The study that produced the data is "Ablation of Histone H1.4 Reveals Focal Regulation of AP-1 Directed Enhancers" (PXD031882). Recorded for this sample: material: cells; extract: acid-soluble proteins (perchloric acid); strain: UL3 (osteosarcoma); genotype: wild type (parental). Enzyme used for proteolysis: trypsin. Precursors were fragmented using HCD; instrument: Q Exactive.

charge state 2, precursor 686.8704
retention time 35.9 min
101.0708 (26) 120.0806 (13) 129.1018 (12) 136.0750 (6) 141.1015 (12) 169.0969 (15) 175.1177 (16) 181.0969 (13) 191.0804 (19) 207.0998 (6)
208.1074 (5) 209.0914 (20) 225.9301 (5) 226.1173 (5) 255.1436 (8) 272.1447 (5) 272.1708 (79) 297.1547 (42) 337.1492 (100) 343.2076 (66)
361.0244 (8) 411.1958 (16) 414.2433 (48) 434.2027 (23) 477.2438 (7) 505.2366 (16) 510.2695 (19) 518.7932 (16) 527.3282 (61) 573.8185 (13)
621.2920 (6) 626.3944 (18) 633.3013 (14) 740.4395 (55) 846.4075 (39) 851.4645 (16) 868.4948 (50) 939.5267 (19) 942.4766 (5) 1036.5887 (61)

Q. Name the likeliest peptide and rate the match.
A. [Gln->pyro-Glu]-QPQPAQNVLAAPR (0.99)

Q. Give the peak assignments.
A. 101.0708 is Imm-Q; 141.1015 is int(PA-CO); 169.0969 is int(PA); 175.1177 is y1; 181.0969 is a2; 191.0804 is b2-H2O; 209.0914 is b2; 226.1173 is int(PQ); 255.1436 is y2-NH3; 272.1708 is y2; 297.1547 is int(QPA); 337.1492 is b3; 343.2076 is y3; 411.1958 is int(PAQN); 414.2433 is y4; 434.2027 is b4; 477.2438 is a5; 505.2366 is b5; 518.7932 is y10(2+); 527.3282 is y5; 626.3944 is y6; 633.3013 is b6; 740.4395 is y7; 846.4075 is b8; 851.4645 is y8-NH3; 868.4948 is y8; 939.5267 is y9; 942.4766 is b9-NH3; 1036.5887 is y10

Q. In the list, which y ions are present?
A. y1, y2, y3, y4, y5, y6, y7, y8, y9 and y10.

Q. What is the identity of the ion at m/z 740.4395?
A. The ion y7 gives the peak at m/z 740.4395; it corresponds to the last 7 residues (NVLAAPR), charge 1+.

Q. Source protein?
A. DNA-directed RNA polymerase II subunit GRINL1A, isoforms 4/5 (POLR2M, Q6EEV4), residues 33 to 45.